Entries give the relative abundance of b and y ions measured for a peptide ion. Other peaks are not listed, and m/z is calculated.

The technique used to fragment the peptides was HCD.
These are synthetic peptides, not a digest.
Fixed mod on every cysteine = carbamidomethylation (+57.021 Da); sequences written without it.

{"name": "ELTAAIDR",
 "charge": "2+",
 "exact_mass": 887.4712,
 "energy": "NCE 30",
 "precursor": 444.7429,
 "productMz": [175.119, 243.134, 273.156, 290.146, 323.680, 403.230, 474.267, 545.304, 646.352, 759.436],
 "ab": [2800, 1200, 200, 1899, 300, 4399, 10000, 6802, 9902, 300],
 "ann": ["y1", "b2", "y5^2", "y2", "y6^2", "y3", "y4", "y5", "y6", "y7"]}

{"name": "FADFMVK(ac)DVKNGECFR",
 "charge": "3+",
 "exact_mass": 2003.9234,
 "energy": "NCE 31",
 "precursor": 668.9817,
 "productMz": [175.119, 219.113, 322.187, 334.140, 455.714, 482.218, 505.248, 562.761, 647.814, 668.282, 697.348, 697.842, 762.869, 782.325, 836.403, 893.916, 910.420, 929.435, 1009.488, 1124.515, 1294.621, 1393.689],
 "ab": [1700, 3501, 200, 4199, 800, 1100, 800, 300, 5200, 1300, 5801, 1700, 6201, 3899, 5200, 10000, 3401, 5098, 2800, 3799, 2900, 1100],
 "ann": ["y1", "b2", "y2", "b3", "y7^2", "y3", "y8^2", "y9^2", "y10^2", "y5", "y11^2", "b12^2", "y12^2", "y6", "y13^2", "y14^2", "y7", "y15^2", "y8", "y9", "y10", "y11"]}

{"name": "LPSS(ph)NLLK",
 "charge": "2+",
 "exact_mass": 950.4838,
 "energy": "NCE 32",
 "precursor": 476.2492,
 "productMz": [147.113, 211.144, 260.197, 373.281, 419.707, 487.324, 579.217, 692.302, 838.407],
 "ab": [1801, 500, 700, 200, 10000, 100, 1300, 600, 200],
 "ann": ["y1", "b2", "y2", "y3", "y7^2", "y4", "b5", "b6", "y7"]}

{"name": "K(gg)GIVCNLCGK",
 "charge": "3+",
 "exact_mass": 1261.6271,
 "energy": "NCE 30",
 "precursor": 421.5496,
 "productMz": [147.113, 204.134, 239.128, 256.663, 300.167, 364.165, 376.165, 393.700, 413.251, 425.699, 477.249, 512.319, 591.292, 672.350, 751.323, 786.393, 850.391, 899.477],
 "ab": [900, 2000, 200, 100, 2500, 4800, 500, 100, 10000, 300, 2400, 3701, 3401, 900, 3501, 700, 700, 100],
 "ann": ["y1", "y2", "y4^2", "b4^2", "b2", "y3", "y6^2", "b6^2", "b3", "y7^2", "y4", "b4", "y5", "b5", "y6", "b6", "y7", "b7"]}

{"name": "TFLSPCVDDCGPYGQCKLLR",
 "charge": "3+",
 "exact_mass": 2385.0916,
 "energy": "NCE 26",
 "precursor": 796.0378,
 "productMz": [175.119, 249.123, 362.207, 449.239, 676.334, 733.848, 791.361, 840.895, 874.493, 920.911, 969.437, 1012.953, 1069.495, 1191.630, 1351.661, 1466.688],
 "ab": [500, 3401, 1200, 1000, 600, 500, 1000, 400, 400, 900, 10000, 5698, 3201, 500, 700, 300],
 "ann": ["y1", "b2", "b3", "b4", "y11^2", "y12^2", "y13^2", "y14^2", "y7", "y15^2", "y16^2", "y17^2", "y18^2", "y10", "y11", "y12"]}

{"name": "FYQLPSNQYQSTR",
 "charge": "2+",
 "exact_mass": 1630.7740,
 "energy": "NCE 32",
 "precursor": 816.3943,
 "productMz": [175.119, 276.167, 311.139, 363.199, 439.198, 491.257, 540.757, 552.282, 597.299, 654.321, 782.379, 896.422, 983.454, 1080.507, 1193.591, 1321.650],
 "ab": [200, 100, 1600, 400, 3101, 300, 900, 300, 200, 400, 300, 300, 600, 10000, 1300, 400],
 "ann": ["y1", "y2", "b2", "y3", "b3", "y4", "y9^2", "b4", "y10^2", "y5", "y6", "y7", "y8", "y9", "y10", "y11"]}

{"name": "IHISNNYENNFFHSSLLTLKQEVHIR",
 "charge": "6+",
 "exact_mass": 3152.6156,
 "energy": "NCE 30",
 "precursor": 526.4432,
 "productMz": [175.119, 213.135, 251.150, 262.669, 283.158, 288.203, 364.234, 375.224, 412.919, 421.711, 425.262, 450.614, 451.266, 455.267, 508.635, 511.809, 524.330, 554.321, 562.333, 565.309, 603.344, 618.875, 652.367, 653.373, 675.417, 679.352, 690.381, 718.933, 728.396, 762.449, 781.432, 830.978, 842.416, 904.513, 909.526, 1022.611, 1123.658],
 "ab": [1500, 1100, 8599, 1500, 200, 1500, 6099, 1200, 1000, 200, 3401, 300, 2000, 4600, 700, 2100, 2000, 3899, 6899, 3301, 3799, 3701, 2500, 3701, 900, 10000, 2000, 1200, 1500, 4600, 7100, 2300, 600, 900, 2900, 700, 500],
 "ann": ["y1", "y3^2", "b2", "y4^2", "b5^2", "y2", "b3", "y9^3", "y10^3", "b7^2", "y3", "y11^3", "b4", "y7^2", "y13^3", "y8^2", "y4", "y14^3", "y9^2", "b5", "y15^3", "y10^2", "y16^3", "y5", "y11^2", "b6", "y17^3", "y12^2", "y18^3", "y13^2", "y6", "y14^2", "b7", "y15^2", "y7", "y8", "y9"]}

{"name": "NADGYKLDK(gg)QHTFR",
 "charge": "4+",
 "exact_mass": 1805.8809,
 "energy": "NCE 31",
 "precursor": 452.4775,
 "productMz": [175.119, 186.087, 280.651, 322.187, 386.872, 423.235, 429.570, 465.749, 483.925, 502.932, 523.262, 541.274, 560.294, 564.953, 579.804, 643.852, 688.353, 725.383, 753.894, 811.408, 1045.517],
 "ab": [1801, 1000, 700, 1200, 500, 4099, 1600, 2800, 3000, 10000, 5498, 7500, 3101, 4199, 8301, 5098, 900, 800, 1500, 400, 400],
 "ann": ["y1", "b2", "y4^2", "y2", "y8^3", "y3", "y9^3", "y6^2", "y10^3", "y11^3", "y7^2", "y12^3", "y4", "y13^3", "y8^2", "y9^2", "y5", "y10^2", "y11^2", "y12^2", "y7"]}

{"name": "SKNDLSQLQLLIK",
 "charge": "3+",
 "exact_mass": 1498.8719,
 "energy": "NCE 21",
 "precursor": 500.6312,
 "productMz": [147.113, 216.134, 223.106, 243.686, 260.197, 279.648, 307.715, 323.164, 330.177, 364.257, 373.281, 387.193, 428.287, 443.735, 445.204, 471.803, 486.365, 507.764, 528.345, 558.288, 564.306, 614.424, 620.848, 642.880, 645.320, 677.390, 706.927, 727.508, 773.379, 855.566, 886.463, 942.598, 1014.521, 1127.605, 1240.690],
 "ab": [5098, 1400, 400, 200, 3899, 1801, 1100, 3899, 200, 3701, 2500, 4399, 2900, 2600, 3301, 3101, 5098, 1600, 200, 5298, 1899, 10000, 1700, 200, 2200, 700, 200, 9600, 3799, 2700, 500, 1100, 300, 300, 300],
 "ann": ["y1", "b2", "b4^2", "y4^2", "y2", "b5^2", "y5^2", "b6^2", "b3", "y6^2", "y3", "b7^2", "y7^2", "b8^2", "b4", "y8^2", "y4", "b9^2", "y9^2", "b5", "b10^2", "y5", "b11^2", "y11^2", "b6", "b12^2", "y12^2", "y6", "b7", "y7", "b8", "y8", "b9", "b10", "b11"]}